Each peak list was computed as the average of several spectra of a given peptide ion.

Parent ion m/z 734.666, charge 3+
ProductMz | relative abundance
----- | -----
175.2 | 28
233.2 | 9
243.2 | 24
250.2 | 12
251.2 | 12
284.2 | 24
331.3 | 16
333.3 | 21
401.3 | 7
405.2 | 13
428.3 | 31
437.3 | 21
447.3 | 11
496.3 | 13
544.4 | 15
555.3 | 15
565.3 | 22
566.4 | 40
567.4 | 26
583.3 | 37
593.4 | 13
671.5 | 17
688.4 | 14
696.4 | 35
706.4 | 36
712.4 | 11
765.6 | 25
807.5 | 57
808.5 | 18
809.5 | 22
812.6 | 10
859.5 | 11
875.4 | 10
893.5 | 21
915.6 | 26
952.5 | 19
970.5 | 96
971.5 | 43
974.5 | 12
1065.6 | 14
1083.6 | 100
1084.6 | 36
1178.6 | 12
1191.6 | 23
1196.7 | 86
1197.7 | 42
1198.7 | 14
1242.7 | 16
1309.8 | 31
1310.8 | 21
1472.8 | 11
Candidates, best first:
1. FYSGDC(+57.02)YIILYTYHSGDK - fairly confident
Molecular formula: C102H140N22O31S
Intensity explained: 57%
Backbone bonds with an ion: 8 of 17
Order not shown by the fragments: F1-G4, D5-C6, Y13-K18
Interpreted peaks: 706.4 y6+; 807.5 y7+; 970.5 y8+; 1083.6 y9+; 1196.7 y10+; 1309.8 y11+; 1472.8 y12+; 583.3 y14+++; 893.5 b7+; 447.3 b7++; 688.4 y6-H2O+; 952.5 y8-H2O+; 1065.6 y9-H2O+; 1178.6 y10-H2O+; 437.3 b4-H2O+; 712.4 b6-H2O+; 875.4 b7-H2O+; 808.5 y7+ iso1; 971.5 y8+ iso1; 1084.6 y9+ iso1; 1197.7 y10+ iso1; 1310.8 y11+ iso1

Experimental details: The biological material was derived from Zea mays. How were the ions fragmented? By HCD. Fragment tolerance: 0.5 m/z.